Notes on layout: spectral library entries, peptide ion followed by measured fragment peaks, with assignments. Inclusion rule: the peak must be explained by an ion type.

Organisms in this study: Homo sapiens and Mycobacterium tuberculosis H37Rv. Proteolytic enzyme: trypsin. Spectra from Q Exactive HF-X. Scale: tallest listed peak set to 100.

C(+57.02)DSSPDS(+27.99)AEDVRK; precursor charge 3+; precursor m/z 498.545
102.056 23 immonium E
129.103 32 y1-H2O
133.043 49 a1
147.077 11 internal SS-CO
147.113 21 y1
157.061 20 internal SS-H2O
175.072 12 internal SS
185.092 17 internal SP
213.088 31 internal PD
276.065 36 b2
314.673 9 y5-H2O 2+
363.098 15 b3
402.283 67 y3
407.706 10 y7-H2O 2+
432.118 24 b4-H2O
450.131 18 b4
513.748 12 y9-H2O 2+
517.310 41 y4
522.752 100 y9 2+
566.270 19 y10 2+
646.354 38 y5
717.389 18 y6
832.418 36 y7
947.444 36 y8
1044.500 19 y9
Confidence in the match: 0.90

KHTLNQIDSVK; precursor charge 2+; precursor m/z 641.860
110.072 77 immonium H
129.102 100 y1-H2O
130.086 24 y1-NH3
147.113 45 y1
239.114 17 internal HT
246.181 8 y2
249.135 6 b2-NH3
266.161 33 b2
333.213 28 y3
448.240 15 y4
561.327 7 y5
568.809 53 b10 2+
577.812 70 y10 2+
632.856 28 p-H2O 2+
803.427 17 y7
916.510 32 y8
950.505 10 b8
999.547 10 y9-H2O
1017.558 86 y9
1037.538 7 b9
1118.596 7 b10-H2O
1136.608 14 b10
1154.618 16 y10
Confidence in the match: 0.99

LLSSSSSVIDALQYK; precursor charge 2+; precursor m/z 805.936
101.071 16 immonium Q
129.102 100 y1-H2O
130.086 34 y1-NH3
136.076 51 immonium Y
147.113 48 y1
199.180 57 a2
227.175 29 b2
310.176 13 y2
438.234 10 y3
551.319 9 y4
622.356 14 y5
737.384 14 y6
850.466 18 y7
1384.697 14 y13
Confidence in the match: 0.99